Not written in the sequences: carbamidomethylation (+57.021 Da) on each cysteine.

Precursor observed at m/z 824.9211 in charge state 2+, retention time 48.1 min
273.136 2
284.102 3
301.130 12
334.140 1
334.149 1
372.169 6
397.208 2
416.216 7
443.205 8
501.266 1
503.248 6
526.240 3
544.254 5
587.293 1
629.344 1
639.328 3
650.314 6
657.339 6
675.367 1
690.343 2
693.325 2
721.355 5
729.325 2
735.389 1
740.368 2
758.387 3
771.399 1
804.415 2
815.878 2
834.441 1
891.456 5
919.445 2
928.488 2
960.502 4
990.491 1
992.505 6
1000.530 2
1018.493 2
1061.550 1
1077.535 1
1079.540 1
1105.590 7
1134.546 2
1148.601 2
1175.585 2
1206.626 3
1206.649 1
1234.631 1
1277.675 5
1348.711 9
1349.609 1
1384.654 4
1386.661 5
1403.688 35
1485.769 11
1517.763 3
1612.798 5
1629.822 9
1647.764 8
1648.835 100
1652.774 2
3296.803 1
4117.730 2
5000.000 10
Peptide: YHAATITGLAFSPDGK - secure
Mods: none; Molecular formula: C75H113N19O23; Precursor mass error: +1.2 ppm; Backbone bonds with an ion: 12 of 15; Measured neutral mass: 1647.828 Da
Fragment matches:
273.136 2 a2
284.102 3 ?
301.130 12 b2
334.140 1 ?
334.149 1 ?
372.169 6 b3
397.208 2 ?
416.216 7 y4
443.205 8 b4
501.266 1 ?
503.248 6 y5
526.240 3 b5-H2O
544.254 5 b5
587.293 1 ?
629.344 1 a6
639.328 3 ?
650.314 6 y6
657.339 6 b6
675.367 1 ?
690.343 2 ?
693.325 2 ?
721.355 5 y7
729.325 2 ?
735.389 1 ?
740.368 2 b7-H2O
758.387 3 b7
771.399 1 ?
804.415 2 ?
815.878 2 ?
834.441 1 y8
891.456 5 y9
919.445 2 ?
928.488 2 b9
960.502 4 ?
990.491 1 ?
992.505 6 y10
1000.530 2 ?
1018.493 2 ?
1061.550 1 ?
1077.535 1 ?
1079.540 1 ?
1105.590 7 y11
1134.546 2 ?
1148.601 2 ?
1175.585 2 ?
1206.626 3 y12
1206.649 1 ?
1234.631 1 ?
1277.675 5 y13
1348.711 9 y14
1349.609 1 ?
1384.654 4 ?
1386.661 5 ?
1403.688 35 ?
1485.769 11 y15
1517.763 3 ?
1612.798 5 ?
1629.822 9 ?
1647.764 8 ?
1648.835 100 precursor
1652.774 2 ?
3296.803 1 ?
4117.730 2 ?
5000.000 10 ?

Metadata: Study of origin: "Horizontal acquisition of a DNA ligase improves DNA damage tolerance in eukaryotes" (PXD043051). The sample was obtained from Adineta vaga. Sample conditions: material: whole animal soluble protein extract. Proteins were proteolysed with trypsin. Instrument = timsTOF Pro.